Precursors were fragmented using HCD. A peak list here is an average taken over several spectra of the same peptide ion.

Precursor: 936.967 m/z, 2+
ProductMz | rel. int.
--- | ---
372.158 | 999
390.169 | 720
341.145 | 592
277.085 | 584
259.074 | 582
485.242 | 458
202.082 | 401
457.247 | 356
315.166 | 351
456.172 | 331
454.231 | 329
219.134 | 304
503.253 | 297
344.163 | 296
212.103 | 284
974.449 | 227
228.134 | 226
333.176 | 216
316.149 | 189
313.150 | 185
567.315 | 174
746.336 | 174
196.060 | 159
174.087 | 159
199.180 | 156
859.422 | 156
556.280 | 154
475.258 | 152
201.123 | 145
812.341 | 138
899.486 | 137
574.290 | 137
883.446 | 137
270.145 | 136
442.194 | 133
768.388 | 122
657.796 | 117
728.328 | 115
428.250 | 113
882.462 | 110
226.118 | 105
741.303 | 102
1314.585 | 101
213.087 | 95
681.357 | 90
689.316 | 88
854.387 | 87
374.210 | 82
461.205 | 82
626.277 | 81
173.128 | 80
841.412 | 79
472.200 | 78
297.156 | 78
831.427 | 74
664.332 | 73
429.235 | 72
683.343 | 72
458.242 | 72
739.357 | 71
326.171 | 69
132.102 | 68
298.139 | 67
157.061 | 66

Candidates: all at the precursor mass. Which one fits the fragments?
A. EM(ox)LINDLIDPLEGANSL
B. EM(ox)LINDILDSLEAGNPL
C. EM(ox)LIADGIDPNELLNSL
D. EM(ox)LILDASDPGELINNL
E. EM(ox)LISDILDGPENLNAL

EM(ox)LIADGIDPNELLNSL, option C. Matched ions (b and y): 6 for A, 4 for B, 13 for C, 4 for D and 4 for E.

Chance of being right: 99%
Labelled peaks: 132.10 -> y(1) | 219.13 -> y(2) | 333.18 -> y(3) | 899.49 -> y(8) | 277.09 -> b(2) | 390.17 -> b(3) | 503.25 -> b(4) | 574.29 -> b(5) | 689.32 -> b(6) | 746.34 -> b(7) | 859.42 -> b(8) | 974.45 -> b(9) | 1314.59 -> b(12) | 201.12 -> y(2)-H2O | 315.17 -> y(3)-H2O | 316.15 -> y(3)-NH3 | 428.25 -> y(4)-H2O | 429.24 -> y(4)-NH3 | 882.46 -> y(8)-NH3 | 213.09 -> b(2)-CH4SO | 259.07 -> b(2)-H2O | 326.17 -> b(3)-CH4SO | 372.16 -> b(3)-H2O | 485.24 -> b(4)-H2O | 556.28 -> b(5)-H2O | 728.33 -> b(7)-H2O | 841.41 -> b(8)-H2O | 475.26 -> a(4) | 831.43 -> a(8) | 174.09 -> internal NS-CO | 202.08 -> internal NS | 212.10 -> internal PN | 228.13 -> internal LN | 341.15 -> internal PNE | 374.21 -> internal M(ox)LI | 454.23 -> internal PNEL | 456.17 -> internal DPNE | 567.32 -> internal PNELL | 681.36 -> internal PNELLN